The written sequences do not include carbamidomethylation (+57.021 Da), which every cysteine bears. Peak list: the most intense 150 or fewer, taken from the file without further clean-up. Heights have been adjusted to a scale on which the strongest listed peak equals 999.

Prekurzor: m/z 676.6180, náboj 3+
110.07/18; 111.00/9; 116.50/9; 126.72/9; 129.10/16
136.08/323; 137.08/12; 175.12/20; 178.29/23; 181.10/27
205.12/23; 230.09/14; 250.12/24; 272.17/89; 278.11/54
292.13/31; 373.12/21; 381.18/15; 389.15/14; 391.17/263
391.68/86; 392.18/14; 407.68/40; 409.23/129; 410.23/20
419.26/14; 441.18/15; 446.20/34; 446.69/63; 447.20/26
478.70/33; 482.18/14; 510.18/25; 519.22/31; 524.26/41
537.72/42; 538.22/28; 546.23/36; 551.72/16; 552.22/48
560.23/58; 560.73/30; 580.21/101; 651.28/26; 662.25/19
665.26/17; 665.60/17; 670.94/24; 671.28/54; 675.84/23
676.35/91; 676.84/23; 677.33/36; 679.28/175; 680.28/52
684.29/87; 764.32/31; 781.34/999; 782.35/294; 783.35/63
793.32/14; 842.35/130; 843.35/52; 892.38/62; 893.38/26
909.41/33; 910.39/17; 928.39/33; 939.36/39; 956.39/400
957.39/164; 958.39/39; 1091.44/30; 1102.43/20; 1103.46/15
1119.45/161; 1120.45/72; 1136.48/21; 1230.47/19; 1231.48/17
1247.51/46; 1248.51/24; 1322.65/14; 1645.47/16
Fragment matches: imm H 110.07; imm Y 136.08; imm Y M+1 137.08; y1 175.12; y3^2 205.12; internal-YN-CO 250.12; y2 272.17; internal-YN 278.11; internal-YQ 292.13; internal-PCD 373.12; y6^2 391.17; y6^2 M+1 391.68; y6^2 M+2 392.18; y3 409.23; y3 M+1 410.23; internal-YNY 441.18; y7-H2O^2 446.20; y7-NH3^2 446.69; y7-NH3^2 M+1 447.20; b9^2 478.70; internal-PCDH 510.18; y4 524.26; b10-NH3^2 551.72; a6 552.22; b10^2 560.23; b10^2 M+1 560.73; b6 580.21; a7 651.28; b7-NH3 662.25; precursor-NH3^3 670.94; precursor-NH3^3 M+1 671.28; b7 679.28; b7 M+1 680.28; y5 684.29; y6-NH3 764.32; y6 781.34; y6 M+1 782.35; y6 M+2 783.35; b8 842.35; b8 M+1 843.35; y7-NH3 892.38; y7-NH3 M+1 893.38; y7 909.41; y15^2 928.39; b9-NH3 939.36; b9 956.39; b9 M+1 957.39; b9 M+2 958.39; b10-NH3 1102.43; b10 1119.45; b10 M+1 1120.45; b11 1247.51; b11 M+1 1248.51
Likeliest peptide: DGS[Dehydrated]SNHVYNYQPCDHPR (0.35); alternatively DGSS[Dehydrated]NHVYNYQPCDHPR (0.35); alternatively D[Dehydrated]GSSNHVYNYQPCDHPR (0.15); alternatively none of these (0.15)
Protein's organism: Homo sapiens
Observed mass: 2026.832 Da

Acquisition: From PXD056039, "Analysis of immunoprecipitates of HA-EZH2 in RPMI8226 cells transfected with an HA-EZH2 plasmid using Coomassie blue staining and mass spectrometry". Source organism: Homo sapiens. Sample conditions: strain: RPMI8226; material: myeloma cell line immunoprecipitate; genotype: transfected with HA-EZH2 plasmid; treatment: anti-HA immunoprecipitation (bait HA-EZH2); extract: anti-HA immunoprecipitate, SDS-PAGE gel band, trypsin digest. Digestion protease: trypsin. Setup: LTQ Orbitrap, HCD.